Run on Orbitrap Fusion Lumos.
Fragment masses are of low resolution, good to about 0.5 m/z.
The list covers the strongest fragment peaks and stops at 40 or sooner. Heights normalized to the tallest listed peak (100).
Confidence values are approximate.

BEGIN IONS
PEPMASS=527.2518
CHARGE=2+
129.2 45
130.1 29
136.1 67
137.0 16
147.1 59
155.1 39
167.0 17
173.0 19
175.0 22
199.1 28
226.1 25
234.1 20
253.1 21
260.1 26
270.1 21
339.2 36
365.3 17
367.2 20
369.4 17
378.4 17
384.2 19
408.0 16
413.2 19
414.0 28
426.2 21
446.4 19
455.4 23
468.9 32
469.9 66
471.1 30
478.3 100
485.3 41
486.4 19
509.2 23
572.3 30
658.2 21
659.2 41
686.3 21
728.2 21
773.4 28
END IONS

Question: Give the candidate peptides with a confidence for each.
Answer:
1) S[Phospho]LSNSPQLK: 95%
2) SLS[Phospho]NSPQLK: 5%

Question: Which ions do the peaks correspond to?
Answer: 147.1 y(1) | 260.1 y(2) | 485.3 y(4) | 572.3 y(5) | 686.3 y(6) | 773.4 y(7) | 129.2 y(1)-H2O | 270.1 b(3)-H3PO4 | 384.2 b(4)-H3PO4 | 253.1 a(2) | 478.3 precursor-H3PO4++

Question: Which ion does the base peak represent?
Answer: Identity of m/z 478.3: precursor-H3PO4++ - the whole peptide after loss of phosphoric acid.

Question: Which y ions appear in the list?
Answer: y1, y2, y4, y5, y6 and y7.

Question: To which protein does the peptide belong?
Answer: FYVE, RhoGEF and PH domain-containing protein 5 (Fgd5, Q80UZ0), residues 455 to 463.